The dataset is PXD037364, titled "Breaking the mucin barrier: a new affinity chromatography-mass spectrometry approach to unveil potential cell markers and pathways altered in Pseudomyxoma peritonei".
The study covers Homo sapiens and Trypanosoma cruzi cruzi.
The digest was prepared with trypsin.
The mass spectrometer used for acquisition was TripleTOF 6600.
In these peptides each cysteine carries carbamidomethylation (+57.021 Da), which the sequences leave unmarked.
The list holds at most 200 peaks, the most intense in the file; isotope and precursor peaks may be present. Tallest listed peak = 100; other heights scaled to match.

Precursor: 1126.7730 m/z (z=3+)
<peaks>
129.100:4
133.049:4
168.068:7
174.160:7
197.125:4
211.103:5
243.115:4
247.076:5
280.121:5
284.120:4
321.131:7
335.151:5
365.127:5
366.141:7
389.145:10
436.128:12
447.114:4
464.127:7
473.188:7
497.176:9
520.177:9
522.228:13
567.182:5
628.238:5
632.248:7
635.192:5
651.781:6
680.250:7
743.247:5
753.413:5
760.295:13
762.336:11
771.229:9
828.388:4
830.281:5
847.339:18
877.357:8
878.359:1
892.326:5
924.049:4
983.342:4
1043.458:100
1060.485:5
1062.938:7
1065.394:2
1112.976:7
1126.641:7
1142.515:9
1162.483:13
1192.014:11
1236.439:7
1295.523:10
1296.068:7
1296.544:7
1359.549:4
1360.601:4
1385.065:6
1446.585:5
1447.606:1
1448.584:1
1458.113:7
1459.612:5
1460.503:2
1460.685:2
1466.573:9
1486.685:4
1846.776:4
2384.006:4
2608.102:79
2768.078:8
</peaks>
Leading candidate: MDGCFCPEGTVYDDIGDSGCVPVSQCHCR
Reliability: 99%
Mods: only the fixed ones | Precursor error: -0.1 ppm | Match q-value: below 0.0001 | Protein match: Mucin-2 (MUC2, Q02817) | Observed mass: 3377.297 Da
Fragment matches: 247.076 b2, 335.151 y2, 365.127 int. GCF, 464.127 b4, 522.228 y8++, 632.248 y4, 651.781 y10++, 760.295 y5, 771.229 b6, 847.339 y6, 1043.458 y8, 1062.938 y18++, 1142.515 y9, 1236.439 b11-H2O, 1295.523 y23-H2O++, 1359.549 y11, 1446.585 y12, 1458.113 y25++, 1846.776 y16, 2608.102 y23, 2768.078 y24